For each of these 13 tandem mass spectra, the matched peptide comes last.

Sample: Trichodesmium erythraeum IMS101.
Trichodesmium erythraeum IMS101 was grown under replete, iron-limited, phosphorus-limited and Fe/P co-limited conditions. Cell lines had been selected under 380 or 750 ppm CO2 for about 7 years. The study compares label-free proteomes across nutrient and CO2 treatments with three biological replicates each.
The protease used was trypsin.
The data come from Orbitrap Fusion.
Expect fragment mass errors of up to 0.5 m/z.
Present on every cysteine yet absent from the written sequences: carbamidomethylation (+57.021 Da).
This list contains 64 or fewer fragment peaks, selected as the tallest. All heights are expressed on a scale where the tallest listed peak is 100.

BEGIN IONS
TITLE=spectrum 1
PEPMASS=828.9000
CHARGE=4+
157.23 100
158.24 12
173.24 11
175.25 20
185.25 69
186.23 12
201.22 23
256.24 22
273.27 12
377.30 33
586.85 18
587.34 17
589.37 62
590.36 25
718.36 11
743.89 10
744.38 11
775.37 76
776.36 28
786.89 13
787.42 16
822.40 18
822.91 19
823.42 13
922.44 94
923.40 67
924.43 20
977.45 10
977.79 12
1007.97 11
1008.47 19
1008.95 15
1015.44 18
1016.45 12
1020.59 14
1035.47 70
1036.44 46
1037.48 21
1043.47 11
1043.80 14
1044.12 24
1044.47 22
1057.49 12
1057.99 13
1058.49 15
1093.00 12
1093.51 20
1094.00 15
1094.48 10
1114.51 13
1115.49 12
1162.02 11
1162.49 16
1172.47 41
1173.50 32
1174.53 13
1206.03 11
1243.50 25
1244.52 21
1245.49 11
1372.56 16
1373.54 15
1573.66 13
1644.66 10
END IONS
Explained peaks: a(2) at 157.23 | y(1) at 175.25 | b(2) at 185.25 | b(3) at 256.24 | y(2)-NH3 at 273.27 | y(3) at 377.30 | y(10)++ at 586.85 | y(5) at 589.37 | y(5) isotope at 590.36 | y(6) at 718.36 | y(7) at 775.37 | y(7) isotope at 776.36 | y(14)++ at 786.89 | y(15)++ at 822.40 | y(8) at 922.44 | y(8) isotope at 923.40 | y(19)++ at 1007.97 | y(9) at 1035.47 | y(9) isotope at 1036.44 | y(29)+++ at 1043.80 | y(20)++ at 1057.99 | y(21)++ at 1093.51 | y(22)++ at 1162.02 | y(10) at 1172.47 | y(10) isotope at 1173.50 | y(11) at 1243.50 | y(11) isotope at 1244.52 | y(12) at 1372.56 | y(12) isotope at 1373.54
Ranking:
* ALAEYENLSHAVTGNVASLEAHLFGEPDSDR - near certain, 99%

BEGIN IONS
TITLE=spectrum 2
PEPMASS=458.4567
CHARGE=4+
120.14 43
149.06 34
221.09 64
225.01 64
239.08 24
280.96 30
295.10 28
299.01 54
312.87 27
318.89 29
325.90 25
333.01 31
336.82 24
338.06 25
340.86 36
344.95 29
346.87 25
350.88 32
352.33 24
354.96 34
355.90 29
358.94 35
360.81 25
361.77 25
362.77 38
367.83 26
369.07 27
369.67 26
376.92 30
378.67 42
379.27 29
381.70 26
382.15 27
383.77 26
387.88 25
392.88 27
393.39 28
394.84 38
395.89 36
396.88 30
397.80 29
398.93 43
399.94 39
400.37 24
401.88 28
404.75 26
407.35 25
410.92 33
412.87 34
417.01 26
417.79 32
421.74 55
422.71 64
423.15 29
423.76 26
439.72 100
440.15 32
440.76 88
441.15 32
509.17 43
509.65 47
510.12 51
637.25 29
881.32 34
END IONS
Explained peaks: imm F at 120.14 | y(2) at 338.06 | y(6)++ at 383.77 | y(9)+++ at 394.84 | b(8)++ at 407.35 | y(4) at 509.17 | y(8)++ at 510.12 | y(5) at 637.25 | y(7) at 881.32
Ranking:
* FGGTTEGYHDEKGNYR - very likely, 90%

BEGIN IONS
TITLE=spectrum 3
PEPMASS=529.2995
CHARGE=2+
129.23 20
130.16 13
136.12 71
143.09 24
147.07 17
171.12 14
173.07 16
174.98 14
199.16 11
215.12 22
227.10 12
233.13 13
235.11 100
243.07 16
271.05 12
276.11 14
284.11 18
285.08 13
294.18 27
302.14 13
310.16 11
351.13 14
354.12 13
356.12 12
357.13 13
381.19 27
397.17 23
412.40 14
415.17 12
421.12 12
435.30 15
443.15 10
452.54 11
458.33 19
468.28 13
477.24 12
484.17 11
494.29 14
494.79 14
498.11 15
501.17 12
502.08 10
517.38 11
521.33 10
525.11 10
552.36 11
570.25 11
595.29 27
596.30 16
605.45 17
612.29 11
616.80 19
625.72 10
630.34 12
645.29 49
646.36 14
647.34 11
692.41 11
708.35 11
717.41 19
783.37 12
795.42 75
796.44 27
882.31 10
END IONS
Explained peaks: y(1) at 147.07 | a(2) at 235.11 | y(2)-H2O at 276.11 | y(2) at 294.18 | y(3) at 381.19 | y(4)-NH3 at 477.24 | y(4) at 494.29 | y(5) at 595.29 | y(6) at 708.35 | y(7) at 795.42 | y(7) isotope at 796.44
Ranking:
* YVSITLSFK - near certain, 99%

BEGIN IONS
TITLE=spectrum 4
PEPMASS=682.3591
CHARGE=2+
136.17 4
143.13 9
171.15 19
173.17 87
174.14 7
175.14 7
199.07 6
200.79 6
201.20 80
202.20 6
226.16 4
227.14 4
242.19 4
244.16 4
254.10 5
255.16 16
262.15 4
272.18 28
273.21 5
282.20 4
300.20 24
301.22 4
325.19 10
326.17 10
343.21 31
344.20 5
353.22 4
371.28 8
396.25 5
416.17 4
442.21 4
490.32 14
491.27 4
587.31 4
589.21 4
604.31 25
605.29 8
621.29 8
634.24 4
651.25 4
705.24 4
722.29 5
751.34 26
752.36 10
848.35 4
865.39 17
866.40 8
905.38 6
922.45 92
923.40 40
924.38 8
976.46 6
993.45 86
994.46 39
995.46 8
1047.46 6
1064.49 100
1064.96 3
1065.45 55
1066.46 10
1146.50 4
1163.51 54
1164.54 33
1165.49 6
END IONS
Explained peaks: a(2) at 173.17 | y(1) at 175.14 | b(2) at 201.20 | y(2)-H2O at 254.10 | y(2)-NH3 at 255.16 | y(2) or a(3) at 272.18 | b(3)-H2O at 282.20 | b(3) at 300.20 | y(3)-H2O at 325.19 | y(3) at 343.21 | b(4)-H2O at 353.22 | b(4) at 371.28 | b(5) at 442.21 | y(4) at 490.32 | y(4) isotope at 491.27 | y(5)-NH3 at 587.31 | y(5) at 604.31 | y(5) isotope at 605.29 | y(6) at 751.34 | y(6) isotope at 752.36 | y(7)-NH3 at 848.35 | y(7) at 865.39 | y(7) isotope at 866.40 | y(8)-NH3 at 905.38 | y(8) at 922.45 | y(8) isotope at 923.40 | y(9)-NH3 at 976.46 | y(9) at 993.45 | y(9) isotope at 994.46 | y(10)-NH3 at 1047.46 | y(10) at 1064.49 | y(11)-NH3 at 1146.50 | y(11) at 1163.51 | y(11) isotope at 1164.54
Ranking:
* TVVAAGNFNFAPR - near certain, 99%

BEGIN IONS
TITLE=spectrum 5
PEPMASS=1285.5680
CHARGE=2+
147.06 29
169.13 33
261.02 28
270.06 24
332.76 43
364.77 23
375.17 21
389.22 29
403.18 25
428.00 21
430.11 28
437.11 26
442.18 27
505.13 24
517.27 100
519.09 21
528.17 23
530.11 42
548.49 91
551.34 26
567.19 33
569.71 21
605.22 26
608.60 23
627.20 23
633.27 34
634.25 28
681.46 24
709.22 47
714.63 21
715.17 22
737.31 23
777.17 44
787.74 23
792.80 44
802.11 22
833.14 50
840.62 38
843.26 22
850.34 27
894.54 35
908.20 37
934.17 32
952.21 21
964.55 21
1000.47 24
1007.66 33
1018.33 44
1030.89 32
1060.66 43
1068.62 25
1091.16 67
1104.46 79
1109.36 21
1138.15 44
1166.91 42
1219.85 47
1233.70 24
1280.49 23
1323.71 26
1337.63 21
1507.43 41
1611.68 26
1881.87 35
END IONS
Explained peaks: y(1) at 147.06 | a(4) at 375.17 | b(4) at 403.18 | y(5) at 517.27 | b(6)-H2O at 633.27 | y(7) at 843.26 | a(8) at 850.34 | a(10) at 1068.62 | y(9) at 1104.46
Ranking:
* M[Oxidation]SPATFINAM[Oxidation]TGPDCTYYPVSSK - very likely, 90%

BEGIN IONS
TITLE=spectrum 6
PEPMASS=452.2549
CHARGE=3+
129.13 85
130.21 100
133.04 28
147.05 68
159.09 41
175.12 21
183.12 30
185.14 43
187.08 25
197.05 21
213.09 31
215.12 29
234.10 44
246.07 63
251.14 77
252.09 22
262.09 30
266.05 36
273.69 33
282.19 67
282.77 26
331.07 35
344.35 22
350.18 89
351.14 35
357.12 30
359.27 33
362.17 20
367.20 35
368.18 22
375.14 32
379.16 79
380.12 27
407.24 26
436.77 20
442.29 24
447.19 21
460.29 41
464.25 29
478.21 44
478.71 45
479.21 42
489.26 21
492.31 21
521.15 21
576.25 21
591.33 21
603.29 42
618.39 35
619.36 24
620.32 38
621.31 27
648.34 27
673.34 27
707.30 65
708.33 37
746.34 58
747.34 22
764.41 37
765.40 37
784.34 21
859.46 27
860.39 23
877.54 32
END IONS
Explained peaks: y(1) at 147.05 | a(2) at 185.14 | b(2) at 213.09 | y(2) at 246.07 | b(3) at 350.18 | y(3) at 359.27 | y(4)-H2O at 442.29 | y(4) at 460.29 | b(4) at 478.21 | b(5) at 591.33 | y(5) at 620.32 | b(6) at 648.34 | y(6) at 707.30 | y(6) isotope at 708.33 | y(7) at 764.41 | y(8)-H2O at 859.46 | y(8) at 877.54
Ranking:
* VLHQLGSCTLVK - near certain, 99%

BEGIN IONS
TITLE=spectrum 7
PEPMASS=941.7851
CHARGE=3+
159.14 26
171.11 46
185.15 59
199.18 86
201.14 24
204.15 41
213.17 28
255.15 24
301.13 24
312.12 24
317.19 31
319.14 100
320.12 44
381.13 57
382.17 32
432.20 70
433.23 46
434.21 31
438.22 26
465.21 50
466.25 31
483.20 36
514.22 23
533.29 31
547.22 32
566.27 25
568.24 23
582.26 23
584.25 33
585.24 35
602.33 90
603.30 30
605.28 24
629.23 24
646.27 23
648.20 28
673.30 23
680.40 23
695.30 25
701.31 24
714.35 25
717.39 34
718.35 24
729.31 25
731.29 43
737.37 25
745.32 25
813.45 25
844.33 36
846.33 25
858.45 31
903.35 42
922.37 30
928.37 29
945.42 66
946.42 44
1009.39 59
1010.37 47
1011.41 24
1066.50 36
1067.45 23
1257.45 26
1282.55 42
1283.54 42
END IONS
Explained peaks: a(2) at 185.15 | b(2) at 213.17 | y(3) at 381.13 | b(5)-H2O at 514.22 | y(5)-NH3 or y(11)++ at 605.28 | b(6) at 695.30 | y(6) at 737.37 | y(8) at 922.37 | y(9) at 1009.39 | y(9) isotope at 1010.37
Ranking:
* VIGFDYFDTESLLNSLSGQDQISM[Oxidation]K - very likely, 90%

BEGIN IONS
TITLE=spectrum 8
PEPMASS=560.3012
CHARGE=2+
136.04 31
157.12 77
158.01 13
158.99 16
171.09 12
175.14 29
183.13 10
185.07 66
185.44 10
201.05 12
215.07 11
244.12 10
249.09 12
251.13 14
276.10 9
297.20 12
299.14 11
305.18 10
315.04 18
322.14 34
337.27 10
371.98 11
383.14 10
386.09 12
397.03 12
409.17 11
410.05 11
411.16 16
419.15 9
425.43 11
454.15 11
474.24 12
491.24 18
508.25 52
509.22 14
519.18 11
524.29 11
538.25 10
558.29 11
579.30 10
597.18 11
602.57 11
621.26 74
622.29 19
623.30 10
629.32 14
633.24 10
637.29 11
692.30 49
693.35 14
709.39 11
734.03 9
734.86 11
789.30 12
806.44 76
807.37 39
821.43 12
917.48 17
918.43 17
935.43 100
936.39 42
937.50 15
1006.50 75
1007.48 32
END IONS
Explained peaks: a(2) at 157.12 | imm W at 158.99 | y(1) at 175.14 | b(2) at 185.07 | y(2) at 322.14 | b(4)-NH3 at 411.16 | y(3)-NH3 at 491.24 | y(3) at 508.25 | y(3) isotope at 509.22 | y(4) at 621.26 | y(4) isotope at 622.29 | y(5) at 692.30 | y(5) isotope at 693.35 | y(6) at 806.44 | y(6) isotope at 807.37 | y(7)-H2O or a(8) at 917.48 | y(7)-NH3 at 918.43 | y(7) at 935.43 | y(7) isotope at 936.39 | y(8) at 1006.50 | y(8) isotope at 1007.48
Ranking:
* LAENALWFR - near certain, 99%

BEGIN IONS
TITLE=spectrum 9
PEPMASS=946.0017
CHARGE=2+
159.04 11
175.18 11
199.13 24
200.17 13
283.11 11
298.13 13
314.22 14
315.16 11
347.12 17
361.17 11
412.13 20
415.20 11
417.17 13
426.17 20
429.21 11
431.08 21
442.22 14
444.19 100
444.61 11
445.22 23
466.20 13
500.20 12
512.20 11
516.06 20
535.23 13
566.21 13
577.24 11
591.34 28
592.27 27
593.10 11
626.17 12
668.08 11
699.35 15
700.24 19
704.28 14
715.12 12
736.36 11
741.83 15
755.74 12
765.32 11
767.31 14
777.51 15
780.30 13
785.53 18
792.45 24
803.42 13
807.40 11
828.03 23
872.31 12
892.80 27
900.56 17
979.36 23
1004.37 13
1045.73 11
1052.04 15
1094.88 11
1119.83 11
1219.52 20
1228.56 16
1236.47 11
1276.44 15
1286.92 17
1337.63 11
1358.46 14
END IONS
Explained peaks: a(2) at 199.13 | y(3) at 347.12 | y(4)-H2O at 426.17 | y(4) at 444.19 | y(8)++ at 466.20 | y(5) at 591.34 | y(6) at 704.28 | b(8)-NH3 at 780.30 | y(7) at 803.42 | y(11) at 1337.63
Ranking:
* ILGNGVENYQVLFPAEK - near certain, 99%

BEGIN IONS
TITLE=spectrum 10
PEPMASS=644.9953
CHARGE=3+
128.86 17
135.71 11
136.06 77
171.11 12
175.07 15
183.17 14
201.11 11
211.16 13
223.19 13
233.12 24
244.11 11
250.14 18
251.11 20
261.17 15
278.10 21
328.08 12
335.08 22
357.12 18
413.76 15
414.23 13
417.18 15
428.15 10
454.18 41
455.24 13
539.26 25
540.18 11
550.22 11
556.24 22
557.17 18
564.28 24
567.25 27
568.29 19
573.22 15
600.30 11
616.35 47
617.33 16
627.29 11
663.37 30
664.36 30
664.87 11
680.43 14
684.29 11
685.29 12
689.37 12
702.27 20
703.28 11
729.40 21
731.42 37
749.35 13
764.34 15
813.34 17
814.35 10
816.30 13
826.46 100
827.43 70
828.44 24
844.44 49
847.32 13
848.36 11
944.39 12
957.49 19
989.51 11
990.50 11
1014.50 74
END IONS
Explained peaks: imm Y at 136.06 | a(2) at 233.12 | b(2) at 261.17 | y(5) at 616.35 | y(5) isotope at 617.33 | b(6)-H2O at 684.29 | b(6)-NH3 at 685.29 | b(6) at 702.27 | b(6) isotope at 703.28 | y(6) at 729.40 | b(7) at 816.30 | y(7) at 826.46 | b(8) at 944.39 | y(8) at 989.51
Ranking:
* MEKPTDNQYPINELLK - near certain, 99%

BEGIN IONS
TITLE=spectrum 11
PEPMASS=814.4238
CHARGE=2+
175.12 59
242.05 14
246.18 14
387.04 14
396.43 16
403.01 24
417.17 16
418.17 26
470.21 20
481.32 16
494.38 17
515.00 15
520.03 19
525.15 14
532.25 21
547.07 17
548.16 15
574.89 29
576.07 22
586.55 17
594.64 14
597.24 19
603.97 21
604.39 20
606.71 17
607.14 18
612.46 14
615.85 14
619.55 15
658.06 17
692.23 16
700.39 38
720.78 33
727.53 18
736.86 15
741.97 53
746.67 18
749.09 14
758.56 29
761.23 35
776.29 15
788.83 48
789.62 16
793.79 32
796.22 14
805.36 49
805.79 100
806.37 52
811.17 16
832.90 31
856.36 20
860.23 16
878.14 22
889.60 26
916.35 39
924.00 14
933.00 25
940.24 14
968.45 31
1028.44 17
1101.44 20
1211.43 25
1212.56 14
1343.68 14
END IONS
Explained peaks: y(1) at 175.12 | y(3) at 417.17 | y(4) at 532.25 | a(5) at 612.46 | y(10)++ at 615.85 | b(12)++ at 727.53 | p-H2O++ at 805.79 | p-NH3++ at 806.37 | y(7) at 860.23 | b(8) at 968.45 | y(9) at 1101.44 | b(10) at 1211.43 | b(10) isotope at 1212.56 | y(11) at 1343.68
Ranking:
* QRIELQAEQDIER - near certain, 99%

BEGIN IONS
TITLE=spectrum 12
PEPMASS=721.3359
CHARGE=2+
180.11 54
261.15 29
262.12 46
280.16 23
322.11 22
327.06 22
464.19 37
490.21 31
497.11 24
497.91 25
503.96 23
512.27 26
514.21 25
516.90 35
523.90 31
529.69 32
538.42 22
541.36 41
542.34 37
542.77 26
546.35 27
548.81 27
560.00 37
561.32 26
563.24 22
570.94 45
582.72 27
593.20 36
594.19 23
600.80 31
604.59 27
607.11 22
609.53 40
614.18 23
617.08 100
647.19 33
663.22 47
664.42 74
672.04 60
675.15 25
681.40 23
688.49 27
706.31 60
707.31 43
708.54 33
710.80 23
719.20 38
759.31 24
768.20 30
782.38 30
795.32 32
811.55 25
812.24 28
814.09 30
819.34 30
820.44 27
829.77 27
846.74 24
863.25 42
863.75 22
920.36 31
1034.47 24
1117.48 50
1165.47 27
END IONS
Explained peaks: b(2) at 261.15 | y(2) at 262.12 | y(4) at 464.19 | y(5) at 593.20 | y(6) at 706.31 | y(7) at 819.34 | y(8) at 920.36 | y(9) at 1034.47
Ranking:
* IM[Oxidation]M[Oxidation]NTILESDSR - near certain, 99%

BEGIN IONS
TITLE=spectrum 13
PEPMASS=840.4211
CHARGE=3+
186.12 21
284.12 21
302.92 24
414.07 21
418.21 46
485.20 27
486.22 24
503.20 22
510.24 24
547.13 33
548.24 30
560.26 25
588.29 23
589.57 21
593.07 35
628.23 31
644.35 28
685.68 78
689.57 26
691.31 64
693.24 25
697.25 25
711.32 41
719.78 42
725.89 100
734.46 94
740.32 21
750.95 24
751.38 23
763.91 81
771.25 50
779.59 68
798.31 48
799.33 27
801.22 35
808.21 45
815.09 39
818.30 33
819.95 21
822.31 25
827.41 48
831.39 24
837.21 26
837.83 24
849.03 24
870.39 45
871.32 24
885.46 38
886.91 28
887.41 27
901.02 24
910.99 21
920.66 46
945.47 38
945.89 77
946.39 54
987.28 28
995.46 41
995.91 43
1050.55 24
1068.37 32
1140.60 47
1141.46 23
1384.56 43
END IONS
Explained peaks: b(3) at 302.92 | b(4) at 418.21 | a(5) at 503.20 | y(5) at 547.13 | y(6)-NH3 at 644.35 | y(7) at 798.31 | y(7) isotope at 799.33 | y(15)++ at 818.30 | b(9) at 885.46 | y(17)-H2O++ at 901.02 | y(18)++ at 945.89 | b(19)++ at 987.28 | y(19)++ at 995.46 | y(11) at 1140.60 | y(11) isotope at 1141.46
Ranking:
* SSQDLVALANHNETAVAHNSLEAK - very likely, 90%